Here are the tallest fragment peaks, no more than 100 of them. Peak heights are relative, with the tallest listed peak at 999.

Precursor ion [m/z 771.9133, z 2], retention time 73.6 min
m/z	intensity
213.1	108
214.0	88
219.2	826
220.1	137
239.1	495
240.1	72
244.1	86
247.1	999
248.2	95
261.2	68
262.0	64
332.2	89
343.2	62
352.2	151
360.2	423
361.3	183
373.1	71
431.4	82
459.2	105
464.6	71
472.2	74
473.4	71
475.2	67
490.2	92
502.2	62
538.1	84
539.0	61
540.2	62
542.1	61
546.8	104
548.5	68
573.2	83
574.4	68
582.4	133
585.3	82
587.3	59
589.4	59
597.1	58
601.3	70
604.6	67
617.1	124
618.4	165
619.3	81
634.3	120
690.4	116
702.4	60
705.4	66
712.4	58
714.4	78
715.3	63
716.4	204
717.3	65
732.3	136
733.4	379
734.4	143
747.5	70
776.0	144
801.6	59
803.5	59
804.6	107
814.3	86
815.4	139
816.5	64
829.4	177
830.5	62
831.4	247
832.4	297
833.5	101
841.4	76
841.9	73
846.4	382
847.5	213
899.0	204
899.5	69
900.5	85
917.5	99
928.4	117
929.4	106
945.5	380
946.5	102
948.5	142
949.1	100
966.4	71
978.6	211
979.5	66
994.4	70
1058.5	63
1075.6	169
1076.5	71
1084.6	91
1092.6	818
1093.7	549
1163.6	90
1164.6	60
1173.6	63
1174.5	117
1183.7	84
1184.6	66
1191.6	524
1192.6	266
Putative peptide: VFLVDKEFNVIGY
Conf.: 99%
Other possibilities: none
Mods: none | Calculated monoisotopic mass: 1541.8130 Da | Intensity explained: 45% | Backbone bonds with an ion: 9 of 12 | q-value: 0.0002 | Cleavage: one end was not made by the enzyme
Peak assignments: [(219.2, "a2"), (239.1, "y2"), (247.1, "b2"), (332.2, "a3"), (352.2, "y3"), (360.2, "b3"), (431.4, "a4"), (459.2, "b4"), (702.4, "b6"), (712.4, "y6"), (803.5, "a7"), (831.4, "b7"), (841.4, "y7"), (978.6, "b8"), (979.5, "b8 iso1"), (1075.6, "b9-NH3"), (1076.5, "b9-NH3 iso1"), (1084.6, "y9"), (1092.6, "b9"), (1093.7, "b9 iso1"), (1163.6, "a10"), (1173.6, "b10-H2O"), (1183.7, "y10"), (1184.6, "y10 iso1"), (1191.6, "b10"), (1192.6, "b10 iso1")]

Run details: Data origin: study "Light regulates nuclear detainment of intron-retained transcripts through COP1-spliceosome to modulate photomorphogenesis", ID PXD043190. The sample derives from Arabidopsis thaliana. The sample: genotype: DCS6 overexpression (YFP tag); treatment: immunoprecipitation bait DCS6 (YFP tag). Digest: trypsin. Instrument: Orbitrap Fusion (fragmentation by HCD). Fragment tolerance: 0.5 m/z.